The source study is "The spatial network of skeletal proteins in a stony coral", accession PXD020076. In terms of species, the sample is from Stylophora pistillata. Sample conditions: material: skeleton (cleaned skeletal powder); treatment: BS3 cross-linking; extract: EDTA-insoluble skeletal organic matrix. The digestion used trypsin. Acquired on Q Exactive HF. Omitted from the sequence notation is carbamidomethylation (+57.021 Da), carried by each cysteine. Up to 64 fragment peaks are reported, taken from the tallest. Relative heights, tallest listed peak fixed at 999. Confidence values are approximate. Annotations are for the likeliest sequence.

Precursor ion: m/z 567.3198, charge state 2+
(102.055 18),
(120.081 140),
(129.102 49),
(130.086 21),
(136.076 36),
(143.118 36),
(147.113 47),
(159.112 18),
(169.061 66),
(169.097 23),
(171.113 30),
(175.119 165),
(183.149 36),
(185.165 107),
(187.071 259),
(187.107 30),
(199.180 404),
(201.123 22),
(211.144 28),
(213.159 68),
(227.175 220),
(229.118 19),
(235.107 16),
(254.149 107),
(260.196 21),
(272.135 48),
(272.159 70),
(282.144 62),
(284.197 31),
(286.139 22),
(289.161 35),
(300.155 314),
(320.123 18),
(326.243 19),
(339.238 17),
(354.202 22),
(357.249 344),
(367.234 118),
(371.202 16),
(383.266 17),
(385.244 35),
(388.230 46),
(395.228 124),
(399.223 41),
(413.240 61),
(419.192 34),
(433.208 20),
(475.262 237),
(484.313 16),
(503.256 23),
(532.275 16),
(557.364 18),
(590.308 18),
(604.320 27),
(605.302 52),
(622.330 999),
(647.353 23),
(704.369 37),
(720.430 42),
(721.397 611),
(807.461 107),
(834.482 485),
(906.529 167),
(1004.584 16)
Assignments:
y1: 175.119
y2: 289.161
y3: 388.230
y4: 475.262
y5: 622.330
y6: 721.397
y7: 834.482
y9: 1004.584
b2: 187.071
b3: 300.155
b4: 413.240
y2-NH3: 272.135
y3-NH3: 371.202
y5-H2O: 604.320
y5-NH3: 605.302
y6-NH3: 704.369
b2-H2O: 169.061
b3-H2O: 282.144
b4-H2O: 395.228
a1: 102.055
a3: 272.159
a4: 385.244
internal GI-CO: 143.118
internal SV-CO: 159.112
internal SV-H2O: 169.097
internal GI: 171.113
internal LV-CO: 185.165
internal SV: 187.107
internal IL-CO: 199.180
internal LV: 213.159
internal IL: 227.175
internal FS: 235.107
internal GIL: 284.197
internal ILV: 326.243
internal GILV: 383.266
immonium F: 120.081
Top candidate: EGILVFSVNR (99%)
PTMs: none
Intensity explained: 77%
Neutral mass: 1132.625 Da